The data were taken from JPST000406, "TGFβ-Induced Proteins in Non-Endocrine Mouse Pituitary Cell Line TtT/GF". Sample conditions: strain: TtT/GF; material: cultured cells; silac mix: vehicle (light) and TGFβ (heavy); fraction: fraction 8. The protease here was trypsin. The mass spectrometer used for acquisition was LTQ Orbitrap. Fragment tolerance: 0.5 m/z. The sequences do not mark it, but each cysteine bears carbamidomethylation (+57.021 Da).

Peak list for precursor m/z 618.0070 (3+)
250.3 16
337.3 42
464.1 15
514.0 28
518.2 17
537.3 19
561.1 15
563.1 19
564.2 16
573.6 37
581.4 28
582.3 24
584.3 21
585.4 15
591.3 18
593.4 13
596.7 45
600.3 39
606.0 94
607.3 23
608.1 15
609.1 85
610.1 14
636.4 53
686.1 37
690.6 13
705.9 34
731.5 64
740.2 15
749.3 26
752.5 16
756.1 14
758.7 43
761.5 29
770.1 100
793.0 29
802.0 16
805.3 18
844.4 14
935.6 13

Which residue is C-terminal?
Lysine, K.

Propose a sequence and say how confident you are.
ELAPAVSVLQLFCSSPK[Label:13C(6)] (prob. 99%)

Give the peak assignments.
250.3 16 y2
337.3 42 y3
464.1 15 unassigned
514.0 28 unassigned
518.2 17 unassigned
537.3 19 unassigned
561.1 15 unassigned
563.1 19 unassigned
564.2 16 unassigned
573.6 37 unassigned
581.4 28 b6
582.3 24 unassigned
584.3 21 y5
585.4 15 unassigned
591.3 18 unassigned
593.4 13 unassigned
596.7 45 unassigned
600.3 39 unassigned
606.0 94 unassigned
607.3 23 unassigned
608.1 15 unassigned
609.1 85 unassigned
610.1 14 unassigned
636.4 53 y11++
686.1 37 y12++
690.6 13 unassigned
705.9 34 b13-H2O++
731.5 64 y6
740.2 15 unassigned
749.3 26 unassigned
752.5 16 unassigned
756.1 14 unassigned
758.7 43 b14++
761.5 29 unassigned
770.1 100 y14++
793.0 29 b15-H2O++
802.0 16 b15++
805.3 18 y15++
844.4 14 y7
935.6 13 unassigned

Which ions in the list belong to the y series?
y2, y3, y5, y6, y7, y11, y12, y14 and y15.

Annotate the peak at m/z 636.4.
For m/z 636.4, the assignment is y11++: the last 11 residues (SVLQLFCSSPK), charge 2+.

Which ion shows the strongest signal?
The signal at m/z 770.1 corresponds to y14++, namely the last 14 residues (PAVSVLQLFCSSPK), charge 2+.

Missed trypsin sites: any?
No site was missed.